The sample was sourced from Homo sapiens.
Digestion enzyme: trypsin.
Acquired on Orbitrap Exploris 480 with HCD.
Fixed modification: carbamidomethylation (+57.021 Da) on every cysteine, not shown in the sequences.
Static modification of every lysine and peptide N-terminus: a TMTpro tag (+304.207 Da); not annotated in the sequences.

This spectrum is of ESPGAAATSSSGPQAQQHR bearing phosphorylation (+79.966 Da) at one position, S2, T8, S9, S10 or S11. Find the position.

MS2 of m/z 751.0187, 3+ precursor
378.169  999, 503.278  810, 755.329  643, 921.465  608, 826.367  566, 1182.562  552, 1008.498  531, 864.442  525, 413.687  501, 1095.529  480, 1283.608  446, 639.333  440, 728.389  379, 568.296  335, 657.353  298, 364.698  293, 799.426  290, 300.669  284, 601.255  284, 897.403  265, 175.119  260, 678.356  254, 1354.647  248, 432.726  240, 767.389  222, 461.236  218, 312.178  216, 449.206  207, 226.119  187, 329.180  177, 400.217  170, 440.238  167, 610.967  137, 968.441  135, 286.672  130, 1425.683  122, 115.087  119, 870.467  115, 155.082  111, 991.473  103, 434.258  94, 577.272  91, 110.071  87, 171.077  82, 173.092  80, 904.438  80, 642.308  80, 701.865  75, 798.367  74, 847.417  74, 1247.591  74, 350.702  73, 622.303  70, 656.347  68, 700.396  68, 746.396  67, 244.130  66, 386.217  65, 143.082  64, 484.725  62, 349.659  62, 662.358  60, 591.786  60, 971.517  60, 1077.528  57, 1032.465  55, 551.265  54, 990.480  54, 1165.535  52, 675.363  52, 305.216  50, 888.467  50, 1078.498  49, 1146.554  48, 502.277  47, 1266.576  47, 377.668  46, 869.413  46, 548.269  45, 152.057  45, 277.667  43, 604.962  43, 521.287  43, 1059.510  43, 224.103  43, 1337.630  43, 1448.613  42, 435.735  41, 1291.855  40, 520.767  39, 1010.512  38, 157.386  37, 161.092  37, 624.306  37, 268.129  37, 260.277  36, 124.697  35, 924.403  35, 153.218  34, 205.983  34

The modification lies on S2, hence ES[Phospho]PGAAATSSSGPQAQQHR. The assignment to S2 agrees with b4 at 755.329, b5 at 826.367 and y12 at 1283.608, while the assignment to T8 does not. Looking at b4 at 755.329, b5 at 826.367 and y11 at 1182.562, the match is with S2, not with S9. Compatible with b4 at 755.329, b5 at 826.367 and y11 at 1182.562: S2. Not compatible: S10.

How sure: firm, 99%
Ions assigned:
175.119 y1
312.178 y2
440.238 y3
568.296 y4
639.333 y5
767.389 y6
864.442 y7
432.726 y7++
921.465 y8
461.236 y8++
1008.498 y9
1095.529 y10
548.269 y10++
1182.562 y11
591.786 y11++
1283.608 y12
642.308 y12++
1354.647 y13
1425.683 y14
434.258 b1
601.255 b2
755.329 b4
826.367 b5
897.403 b6
968.441 b7
551.265 y4-NH3
622.303 y5-NH3
847.417 y7-NH3
904.438 y8-NH3
990.480 y9-H2O
991.473 y9-NH3
1077.528 y10-H2O
1078.498 y10-NH3
1165.535 y11-NH3
1266.576 y12-NH3
1337.630 y13-NH3
503.278 b2-H3PO4
657.353 b4-H3PO4
728.389 b5-H3PO4
799.426 b6-H3PO4
870.467 b7-H3PO4
971.517 b8-H3PO4
798.367 a5
869.413 a6
115.087 int. AA-CO
143.082 int. AA
155.082 int. PG
173.092 int. AT
226.119 int. PQ
244.130 int. AAT
110.071 H immonium
305.216 tag ion